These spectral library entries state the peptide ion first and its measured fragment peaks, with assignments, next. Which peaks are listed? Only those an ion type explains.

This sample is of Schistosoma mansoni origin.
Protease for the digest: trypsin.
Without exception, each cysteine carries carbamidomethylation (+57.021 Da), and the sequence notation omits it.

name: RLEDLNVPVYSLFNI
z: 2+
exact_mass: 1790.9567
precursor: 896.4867
mass: [136.08,169.13,173.13,197.13,201.12,223.11,229.12,233.09,233.17,246.15,251.10,261.16,262.12,360.19,399.24,447.22,514.26,560.31,741.39,812.46,840.46,1008.58,1036.58,1171.64,1199.64,1258.67,1268.66,1286.67,1371.77,1399.76,1518.84,1546.82]
I: [0.221,0.103,0.055,0.117,0.048,0.107,0.086,0.019,0.032,0.085,0.130,0.018,0.099,0.074,0.018,0.025,0.131,0.027,0.415,0.688,1.000,0.201,0.490,0.146,0.207,0.043,0.390,0.183,0.166,0.202,0.114,0.098]
annotation: ["immonium Y","int VP-CO","int SL-CO","int VP","int SL","int YS-CO","y2-NH3","int YS-H2O","int LF-CO","y2","int YS","int LF","int FN","int PVY","b3","int PVYS","b4","int PVYSL","b6","a7","b7","a9","b9","a10","b10","a11","b11-H2O","b11","a12","b12","a13","b13"]
Posterior probability: 99%